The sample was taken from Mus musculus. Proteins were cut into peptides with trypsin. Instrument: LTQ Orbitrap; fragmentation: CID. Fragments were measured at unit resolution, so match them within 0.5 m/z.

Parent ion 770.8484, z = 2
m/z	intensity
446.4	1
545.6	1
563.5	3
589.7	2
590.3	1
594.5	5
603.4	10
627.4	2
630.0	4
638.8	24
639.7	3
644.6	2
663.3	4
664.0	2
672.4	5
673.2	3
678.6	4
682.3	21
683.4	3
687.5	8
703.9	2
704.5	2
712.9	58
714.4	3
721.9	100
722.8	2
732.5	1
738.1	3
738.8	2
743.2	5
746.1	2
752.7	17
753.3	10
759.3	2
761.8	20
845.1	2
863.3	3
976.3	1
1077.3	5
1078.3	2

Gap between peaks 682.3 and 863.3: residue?
The difference is 181.0, which corresponds to threonine (T) with phosphorylation, residue mass 181.0.

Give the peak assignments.
603.4 is y10^2+, 638.8 is y11^2+, 682.3 is y6, 683.4 is y6 13C, 687.5 is y12^2+, 721.9 is p-98^2+, 761.8 is p-18^2+, 863.3 is y7

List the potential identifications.
S(ph)PAKTIT(ph)PQNAPR
Confidence: confident, 99%
Other possibilities: -

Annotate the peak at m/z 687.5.
m/z 687.5, ion y12^2+, the last 12 residues (PAKTITPQNAPR), charge 2+.

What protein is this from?
Bcl-2-associated transcription factor 1 (Bclaf1, Q8K019), residues 299 to 311.

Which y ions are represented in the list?
y6, y7, y10, y11 and y12.